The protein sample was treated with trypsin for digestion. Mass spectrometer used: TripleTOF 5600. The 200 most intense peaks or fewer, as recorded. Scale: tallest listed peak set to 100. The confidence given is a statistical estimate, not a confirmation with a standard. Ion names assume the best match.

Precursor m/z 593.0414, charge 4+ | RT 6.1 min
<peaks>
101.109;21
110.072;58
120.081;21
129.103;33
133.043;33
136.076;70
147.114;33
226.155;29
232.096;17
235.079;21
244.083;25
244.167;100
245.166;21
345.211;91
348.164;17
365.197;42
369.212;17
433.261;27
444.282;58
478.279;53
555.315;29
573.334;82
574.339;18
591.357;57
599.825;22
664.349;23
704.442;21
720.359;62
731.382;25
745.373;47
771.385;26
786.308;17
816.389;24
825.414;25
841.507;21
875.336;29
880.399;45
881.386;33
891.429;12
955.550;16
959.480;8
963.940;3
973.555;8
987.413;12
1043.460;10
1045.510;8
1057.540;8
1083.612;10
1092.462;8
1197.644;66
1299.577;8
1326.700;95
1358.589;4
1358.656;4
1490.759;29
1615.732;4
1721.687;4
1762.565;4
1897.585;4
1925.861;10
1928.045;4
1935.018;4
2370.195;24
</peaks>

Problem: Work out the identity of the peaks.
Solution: 110.072 (imm. H), 129.103 (y1-H2O), 133.043 (imm. C(cam)), 136.076 (imm. Y), 147.114 (y1), 226.155 (y2-H2O), 244.167 (y2), 345.211 (y3), 365.197 (internal LNH), 444.282 (y4), 478.279 (b4), 555.315 (y5-H2O), 573.334 (y5), 574.339 (y5+i), 591.357 (b5), 704.442 (b6), 720.359 (y6), 745.373 (b12²⁺), 816.389 (b13-H2O²⁺), 825.414 (b13²⁺), 841.507 (b7), 880.399 (y7), 881.386 (y14-NH3²⁺), 955.550 (b8), 1043.460 (y8), 1083.612 (b9), 1197.644 (b10), 1326.700 (b11), 1925.861 (b15)

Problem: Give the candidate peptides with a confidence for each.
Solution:
- ILNHLIHNQNEYC(+57.02)M(+15.99)EVTPK, 99%

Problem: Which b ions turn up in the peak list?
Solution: b4, b5, b6, b7, b8, b9, b10, b11, b12, b13 and b15.

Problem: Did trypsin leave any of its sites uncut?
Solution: Zero.